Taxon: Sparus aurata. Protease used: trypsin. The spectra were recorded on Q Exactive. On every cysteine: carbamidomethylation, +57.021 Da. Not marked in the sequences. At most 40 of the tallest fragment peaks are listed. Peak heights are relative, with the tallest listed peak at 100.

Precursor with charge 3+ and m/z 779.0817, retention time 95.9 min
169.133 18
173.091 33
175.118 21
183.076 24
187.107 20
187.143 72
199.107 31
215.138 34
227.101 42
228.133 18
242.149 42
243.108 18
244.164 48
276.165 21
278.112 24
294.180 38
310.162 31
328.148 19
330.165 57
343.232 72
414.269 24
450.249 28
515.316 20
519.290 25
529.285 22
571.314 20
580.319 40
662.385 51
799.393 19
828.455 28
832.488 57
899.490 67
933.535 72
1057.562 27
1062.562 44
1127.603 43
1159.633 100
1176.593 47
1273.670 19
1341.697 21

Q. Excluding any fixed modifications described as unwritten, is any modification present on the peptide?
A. No, none to report.

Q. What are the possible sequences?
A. KVTTNIGNAYNPETGIFTAPVK
Confidence: confident

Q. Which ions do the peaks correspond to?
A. 173.091 = internal TA | 199.107 = internal PE-CO | 227.101 = internal PE | 228.133 = internal NI | 243.108 = internal GNA | 278.112 = internal YN | 328.148 = internal PET | 343.232 = y3 | 414.269 = y4 | 450.249 = b9 2+ | 515.316 = y5 | 571.314 = y11-H2O 2+ | 580.319 = y11 2+ | 662.385 = y6 | 828.455 = b8 | 832.488 = y8 | 899.490 = b9 | 933.535 = y9 | 1062.562 = b10 | 1159.633 = y11 | 1176.593 = b11

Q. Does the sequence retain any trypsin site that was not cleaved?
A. The sequence shows 1: after K1.

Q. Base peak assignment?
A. You are looking at y11 at m/z 1159.633, which corresponds to the last 11 residues (PETGIFTAPVK), charge 1+.

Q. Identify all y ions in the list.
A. y3, y4, y5, y6, y8, y9 and y11.